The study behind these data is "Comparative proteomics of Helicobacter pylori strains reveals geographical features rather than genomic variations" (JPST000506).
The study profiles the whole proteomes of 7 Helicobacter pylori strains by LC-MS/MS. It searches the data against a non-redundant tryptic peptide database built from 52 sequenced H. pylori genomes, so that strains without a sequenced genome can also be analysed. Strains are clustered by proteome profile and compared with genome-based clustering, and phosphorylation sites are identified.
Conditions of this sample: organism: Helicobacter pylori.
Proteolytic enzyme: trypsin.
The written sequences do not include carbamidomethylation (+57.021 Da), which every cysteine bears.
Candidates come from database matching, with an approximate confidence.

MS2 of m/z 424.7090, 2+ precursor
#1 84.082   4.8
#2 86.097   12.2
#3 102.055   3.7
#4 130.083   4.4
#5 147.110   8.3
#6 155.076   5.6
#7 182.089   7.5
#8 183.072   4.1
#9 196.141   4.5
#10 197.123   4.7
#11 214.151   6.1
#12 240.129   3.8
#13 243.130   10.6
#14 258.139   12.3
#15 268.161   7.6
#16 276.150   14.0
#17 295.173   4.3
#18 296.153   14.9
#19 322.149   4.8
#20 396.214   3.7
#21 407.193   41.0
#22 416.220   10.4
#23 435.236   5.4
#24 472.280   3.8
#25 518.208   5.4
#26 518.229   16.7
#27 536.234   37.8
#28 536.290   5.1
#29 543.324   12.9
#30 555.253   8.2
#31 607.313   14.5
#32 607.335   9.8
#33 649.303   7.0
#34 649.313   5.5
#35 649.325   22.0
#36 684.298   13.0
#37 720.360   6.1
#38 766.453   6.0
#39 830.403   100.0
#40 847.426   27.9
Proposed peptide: QALEMEK
ID confidence: near certain
Mass error: -8.8 ppm | Matched intensity: 46% | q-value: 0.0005 | Protein: Chaperone protein ClpB (clpB, P71404) | Protein's organism: Helicobacter pylori | Measured neutral mass: 847.403 Da | Order taken from the database: none
Ions assigned: 407.193 is y3 | 536.234 is y4 | 649.325 is y5 | 518.229 is y4-18 | 296.153 is b3-17 | 276.150 is y2 | 684.298 is b6-18 | 258.139 is y2-18 | 86.097 is imm L/I | 147.110 is y1 | 555.253 is b5-18 | 182.089 is b2-18 | 720.360 is y6 | 130.083 is y1-17 | 295.173 is b3-18 | 183.072 is b2-17 | 102.055 is imm E